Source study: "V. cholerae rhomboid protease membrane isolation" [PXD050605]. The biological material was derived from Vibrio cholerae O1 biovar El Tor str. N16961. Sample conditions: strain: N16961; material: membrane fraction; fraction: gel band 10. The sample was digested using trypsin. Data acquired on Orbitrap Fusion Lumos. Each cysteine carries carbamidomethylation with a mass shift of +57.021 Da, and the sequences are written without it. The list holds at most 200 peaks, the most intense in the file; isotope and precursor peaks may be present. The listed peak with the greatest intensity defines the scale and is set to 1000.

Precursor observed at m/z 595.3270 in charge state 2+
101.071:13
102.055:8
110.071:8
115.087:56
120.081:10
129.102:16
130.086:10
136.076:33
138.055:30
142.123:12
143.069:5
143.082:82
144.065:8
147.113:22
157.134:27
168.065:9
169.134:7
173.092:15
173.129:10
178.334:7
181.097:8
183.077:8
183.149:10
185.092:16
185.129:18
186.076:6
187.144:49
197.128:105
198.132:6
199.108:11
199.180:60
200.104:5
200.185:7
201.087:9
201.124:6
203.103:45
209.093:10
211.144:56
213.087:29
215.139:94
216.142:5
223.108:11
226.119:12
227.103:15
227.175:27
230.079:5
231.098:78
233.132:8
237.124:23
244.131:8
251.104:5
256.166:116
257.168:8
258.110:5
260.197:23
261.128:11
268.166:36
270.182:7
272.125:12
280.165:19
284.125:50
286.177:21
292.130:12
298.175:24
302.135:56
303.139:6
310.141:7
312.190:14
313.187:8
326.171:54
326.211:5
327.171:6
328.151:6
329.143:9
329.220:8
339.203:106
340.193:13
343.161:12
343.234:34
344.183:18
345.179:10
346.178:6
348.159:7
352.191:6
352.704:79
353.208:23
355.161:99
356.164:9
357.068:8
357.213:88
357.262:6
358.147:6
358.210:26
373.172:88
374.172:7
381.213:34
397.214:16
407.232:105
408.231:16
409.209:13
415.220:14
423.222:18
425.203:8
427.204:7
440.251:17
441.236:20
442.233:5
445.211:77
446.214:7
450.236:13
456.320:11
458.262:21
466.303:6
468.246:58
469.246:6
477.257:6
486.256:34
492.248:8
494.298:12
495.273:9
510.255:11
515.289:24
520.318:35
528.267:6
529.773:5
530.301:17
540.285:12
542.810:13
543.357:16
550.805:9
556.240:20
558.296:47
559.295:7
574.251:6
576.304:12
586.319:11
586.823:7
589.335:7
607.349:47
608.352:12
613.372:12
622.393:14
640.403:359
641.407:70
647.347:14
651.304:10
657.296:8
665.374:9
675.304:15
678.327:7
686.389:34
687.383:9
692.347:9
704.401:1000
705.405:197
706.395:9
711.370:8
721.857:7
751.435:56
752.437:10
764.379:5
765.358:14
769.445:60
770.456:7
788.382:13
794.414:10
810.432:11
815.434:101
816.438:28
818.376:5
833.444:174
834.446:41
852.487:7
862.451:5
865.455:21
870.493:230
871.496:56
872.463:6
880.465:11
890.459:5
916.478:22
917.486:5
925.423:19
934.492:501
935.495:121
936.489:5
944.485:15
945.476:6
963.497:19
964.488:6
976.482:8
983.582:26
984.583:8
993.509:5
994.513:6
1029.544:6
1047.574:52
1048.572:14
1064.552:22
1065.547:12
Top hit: AAITEPSIM(ox)LK
Probability correct: 99%
Runners-up: none
Modifications: oxidation on M9
Calculated mass: 1188.6424 Da
Mass error: -2.5 ppm
Share of listed intensity explained: 75%
Bond coverage: 9 of 10
Protein: Small ribosomal subunit protein bS6 (rpsF, Q9KUZ2)
Precursor neutral mass: 1188.639 Da
Peak labels: 704.401 = y6 | 934.492 = y8 | 640.403 = y6-64 | 870.493 = y8-64 | 705.405 = y6 13C | 833.444 = y7 | 935.495 = y8 13C | 256.166 = b3 | 339.203 = b4-18 | 197.128 = int. IT-18 | 407.232 = y3 | 815.434 = y7-18 | 215.139 = int. IT | 357.213 = b4 | 143.082 = b2 | 352.704 = y6^2+ | 231.098 = int. TE | 445.211 = int. PSIM(ox) | 641.407 = y6-64 13C | 769.445 = y7-64 | 468.246 = b5-18 | 115.087 = a2 | 871.496 = y8-64 13C | 326.171 = int. ITE-18 | 1047.574 = y9 | 187.144 = int. IT-28 | 558.296 = int. PSIM(ox)L | 607.349 = y5 | 203.103 = int. TE-28 | 834.446 = y7 13C | 268.166 = int. AIT-18 | 520.318 = y4 | 486.256 = b5 | 343.234 = y3-64 | 686.389 = y6-18 | 213.087 = int. TE-18 | 816.438 = y7-18 13C | 157.134 = int. AI-28 | 983.582 = y9-64 | 515.289 = y9-18^2+ | 298.175 = int. PSI | 260.197 = y2 | 353.208 = y6^2+ 13C | 147.113 = y1 | 916.478 = y8-18 | 286.177 = int. AIT | 458.262 = a5 | 441.236 = int. ITEP | 280.165 = int. PSI-18 | 185.129 = int. AI | 344.183 = int. ITE | 185.092 = int. PS | 129.102 = y1-18 | 227.103 = int. EP | 1048.572 = y9 13C | 415.220 = int. AITE | 261.128 = int. IM(ox) | 456.320 = y4-64 | 586.319 = precursor-18^2+ | 199.108 = int. EP-28 | 130.086 = y1-17 | 173.129 = int. SI-28 | 209.093 = int. EP-18 | 550.805 = y10-18^2+ | 257.168 = b3 13C | 984.583 = y9-64 13C | 329.220 = a4 | 233.132 = int. IM(ox)-28 | 102.055 = imm E | 586.823 = precursor-18^2+ 13C | 446.214 = int. PSIM(ox) 13C | 589.335 = y5-18 | 348.159 = int. SIM(ox) | 310.141 = int. TEP-18 | 559.295 = int. PSIM(ox)L 13C | 770.456 = y7-64 13C | 198.132 = int. IT-18 13C | 201.124 = int. SI | 328.151 = int. TEP | 469.246 = b5-18 13C | 327.171 = int. ITE-18 13C | 917.486 = y8-18 13C | 216.142 = int. IT 13C
Likely interfering peptide: LLLSYQAQAEGIHPNK, 3+, precursor 594.66. Ions: 227.175 = b2 | 358.210 = y3 | 608.352 = y5 | 665.374 = y6 | 794.414 = y7 | 865.455 = y8 | 993.509 = y9 | 1064.552 = y10